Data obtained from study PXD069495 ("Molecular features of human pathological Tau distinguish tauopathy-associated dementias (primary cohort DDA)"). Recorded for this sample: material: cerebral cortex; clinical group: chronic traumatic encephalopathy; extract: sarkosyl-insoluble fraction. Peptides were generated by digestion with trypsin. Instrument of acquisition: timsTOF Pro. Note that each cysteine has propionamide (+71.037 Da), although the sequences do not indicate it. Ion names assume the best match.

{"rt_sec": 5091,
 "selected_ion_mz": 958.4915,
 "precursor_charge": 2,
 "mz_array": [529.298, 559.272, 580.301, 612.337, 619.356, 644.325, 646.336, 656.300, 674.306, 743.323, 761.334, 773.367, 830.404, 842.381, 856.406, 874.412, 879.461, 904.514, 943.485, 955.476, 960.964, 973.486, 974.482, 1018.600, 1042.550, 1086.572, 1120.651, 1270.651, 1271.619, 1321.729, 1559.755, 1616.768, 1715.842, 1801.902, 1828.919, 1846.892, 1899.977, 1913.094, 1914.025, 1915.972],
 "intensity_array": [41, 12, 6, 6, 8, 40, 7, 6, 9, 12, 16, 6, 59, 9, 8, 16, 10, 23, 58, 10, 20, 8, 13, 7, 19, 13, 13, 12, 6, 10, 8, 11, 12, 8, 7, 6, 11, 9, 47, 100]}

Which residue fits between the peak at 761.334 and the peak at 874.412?
The separation is 113.078, consistent with leucine or isoleucine (L/I) at residue mass 113.084.

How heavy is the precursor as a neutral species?
1914.968 Da, the result of (m/z minus 1.00728) times 2.

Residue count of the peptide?
Residue count: 18.

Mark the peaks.
529.298: y5, 644.325: y6, 830.404: y7, 943.485: y8, 1042.550: y9, 1270.651: y11, 1559.755: y14, 1616.768: y15, 1715.842: y16, 559.272: b6, 761.334: b8, 874.412: b9, 973.486: b10, 1086.572: b11, 743.323: b8-H2O, 856.406: b9-H2O, 955.476: b10-H2O, 1915.972: prec

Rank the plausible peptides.
ISVGSDSDLVIWDPDAVK, 99%